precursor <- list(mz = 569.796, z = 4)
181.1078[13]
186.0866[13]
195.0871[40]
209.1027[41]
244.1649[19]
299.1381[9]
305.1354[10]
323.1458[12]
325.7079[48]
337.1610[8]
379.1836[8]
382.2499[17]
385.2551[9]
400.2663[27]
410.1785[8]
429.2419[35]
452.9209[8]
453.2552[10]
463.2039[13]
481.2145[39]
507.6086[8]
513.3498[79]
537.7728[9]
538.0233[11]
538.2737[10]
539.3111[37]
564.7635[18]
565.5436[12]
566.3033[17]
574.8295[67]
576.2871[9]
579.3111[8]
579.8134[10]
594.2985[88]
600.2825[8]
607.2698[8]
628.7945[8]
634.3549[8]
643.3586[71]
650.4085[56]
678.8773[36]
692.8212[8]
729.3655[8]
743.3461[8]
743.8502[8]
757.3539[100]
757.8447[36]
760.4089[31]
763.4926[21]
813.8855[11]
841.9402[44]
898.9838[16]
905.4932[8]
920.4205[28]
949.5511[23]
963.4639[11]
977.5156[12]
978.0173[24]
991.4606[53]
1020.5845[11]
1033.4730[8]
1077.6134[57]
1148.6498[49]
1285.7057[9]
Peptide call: HGQSAIYYAHAGAGELHLRPK
Assignment confidence: 0.99
Mods: none; Molecular formula: C102H154N32O28; Calculated mass: 2275.1610 Da; Intensity explained: 89%; Bonds covered: 18 of 20; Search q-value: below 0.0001; Precursor neutral mass: 2275.155 Da
Fragment annotation:
757.3539	b7
594.2985	b6
513.3498	y4
643.3586	y12++
574.8295	y11++
1077.6134	y10
650.4085	y5
991.4606	b9
1148.6498	y11
325.7079	y5++
841.9402	y15++
209.1027	int(AH)
195.0871	b2
481.2145	b5
539.3111	y10++
678.8773	y13++
429.2419	y12+++
760.4089	y14++
920.4205	b8
400.2663	y3
978.0173	y18++ iso1
949.5511	y8
763.4926	y6
244.1649	y2
564.7635	b10++
382.2499	y6++
566.3033	a6
181.1078	int(AH-CO)
463.2039	b5-H2O
186.0866	int(GQ)
977.5156	y18++
323.1458	b3
565.5436	prec-NH3++++
963.4639	a9
1020.5845	y9
813.8855	b16++
305.1354	b3-H2O
453.2552	y13+++ iso1
1285.7057	y12
576.2871	b6-H2O
379.1836	b7++
628.7945	b12++
600.2825	b11++
337.1610	int(AHAG)
729.3655	a7
692.8212	b14++
452.9209	y13+++
410.1785	b4
634.3549	y12-H2O++

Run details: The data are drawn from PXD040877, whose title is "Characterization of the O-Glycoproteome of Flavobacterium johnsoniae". Derived from Flavobacterium johnsoniae UW101. Conditions of this sample: strain: UW101; extract: SDS-PAGE gel bands, trypsin digest. The digest was prepared with trypsin. MS/MS acquired on Orbitrap Fusion Lumos.